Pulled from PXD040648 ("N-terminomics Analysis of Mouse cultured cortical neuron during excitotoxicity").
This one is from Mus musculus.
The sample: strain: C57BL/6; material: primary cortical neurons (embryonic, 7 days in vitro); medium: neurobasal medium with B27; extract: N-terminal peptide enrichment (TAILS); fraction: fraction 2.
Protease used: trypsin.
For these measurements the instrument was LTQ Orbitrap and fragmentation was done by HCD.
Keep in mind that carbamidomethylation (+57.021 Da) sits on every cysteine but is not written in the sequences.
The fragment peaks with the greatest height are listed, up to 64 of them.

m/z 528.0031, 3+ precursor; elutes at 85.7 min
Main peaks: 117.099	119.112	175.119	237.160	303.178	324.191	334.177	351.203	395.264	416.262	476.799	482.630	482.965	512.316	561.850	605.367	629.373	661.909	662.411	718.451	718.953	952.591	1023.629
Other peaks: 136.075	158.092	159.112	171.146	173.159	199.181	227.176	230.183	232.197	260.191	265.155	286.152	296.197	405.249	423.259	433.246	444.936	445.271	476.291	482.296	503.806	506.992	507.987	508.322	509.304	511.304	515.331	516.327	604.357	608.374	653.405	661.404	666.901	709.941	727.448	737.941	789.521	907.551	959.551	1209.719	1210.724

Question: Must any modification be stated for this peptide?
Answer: Yes, this peptide has a deuterated dimethyl label on the N-terminus and a deuterated dimethyl label on K8.

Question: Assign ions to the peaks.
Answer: a1 = 119.112 | imm. Y = 136.075 | y1-NH3 = 158.092 | y1 = 175.119 | int(LL-CO) = 199.181 | int(LL) = 227.176 | a2 = 232.197 | b2 = 260.191 | y3-NH3 = 286.152 | y3 = 303.178 | int(VAY) = 334.177 | y7(2+) = 395.264 | y4 = 416.262 | y8(2+) = 476.799 | y9-NH3(2+) = 503.806 | int(AYK(me2+4)N) = 509.304 | y9(2+) = 512.316 | y5 = 515.331 | y10(2+) = 561.850 | y11(2+) = 605.367 | y6 = 629.373 | y12(2+) = 661.909 | y12(2+) isotope = 662.411 | y13-NH3(2+) = 709.941 | y13(2+) = 718.451 | y13(2+) isotope = 718.953 | y7 = 789.521 | y8 = 952.591 | y9 = 1023.629 | y11 = 1209.719 | y11 isotope = 1210.724

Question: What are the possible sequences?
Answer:
* (me2+4)-NLLSVAYK(me2+4)NVIGAR (90%)

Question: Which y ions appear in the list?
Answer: y1, y3, y4, y5, y6, y7, y8, y9, y10, y11, y12 and y13.

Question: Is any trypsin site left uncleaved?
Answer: There are none.